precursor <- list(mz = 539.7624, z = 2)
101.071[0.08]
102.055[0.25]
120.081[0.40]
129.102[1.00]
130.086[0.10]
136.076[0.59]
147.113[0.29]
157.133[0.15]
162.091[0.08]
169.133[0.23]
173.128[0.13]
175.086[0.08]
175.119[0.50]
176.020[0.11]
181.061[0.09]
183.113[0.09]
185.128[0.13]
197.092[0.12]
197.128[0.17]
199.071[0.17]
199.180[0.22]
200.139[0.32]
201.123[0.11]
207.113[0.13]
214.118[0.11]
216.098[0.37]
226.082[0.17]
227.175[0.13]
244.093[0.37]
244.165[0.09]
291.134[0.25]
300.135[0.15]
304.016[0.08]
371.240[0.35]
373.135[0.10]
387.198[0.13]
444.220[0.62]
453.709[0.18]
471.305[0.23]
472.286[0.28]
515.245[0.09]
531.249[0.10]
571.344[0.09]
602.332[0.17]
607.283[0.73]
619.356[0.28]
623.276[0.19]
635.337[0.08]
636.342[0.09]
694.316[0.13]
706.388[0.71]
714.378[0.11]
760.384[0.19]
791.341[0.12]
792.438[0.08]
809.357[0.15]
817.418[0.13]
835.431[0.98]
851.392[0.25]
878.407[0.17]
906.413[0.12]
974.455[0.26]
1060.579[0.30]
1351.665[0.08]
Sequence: NEESFTPVR - confident
Calculated mass: 1077.5091 Da; Precursor mass error: +1.1 ppm; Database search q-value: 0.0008; Residues the ladder does not order: N1-E2, P7-V8
Labelled peaks:
102.055,imm(E)
120.081,imm(F)
175.119,y1
216.098,a2
226.082,b2-H2O
244.093,b2
371.240,y3
373.135,b3
472.286,y4
531.249,precursor-NH3²⁺
602.332,y5-NH3
619.356,y5
706.388,y6
817.418,y7-H2O
835.431,y7

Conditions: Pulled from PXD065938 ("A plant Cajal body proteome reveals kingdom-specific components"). The sample comes from Nicotiana benthamiana. The sample: material: leaf nuclear fractions and isolated Cajal bodies; extract: fluorescence-activated sorted nuclei and particles, crosslink reversed; method: label-free, Orbitrap Exploris 480, top20 HCD; pooled peak list. Proteins were proteolysed with trypsin. Processing: isotope clusters collapsed and converted to charge 1; other peaks left as measured.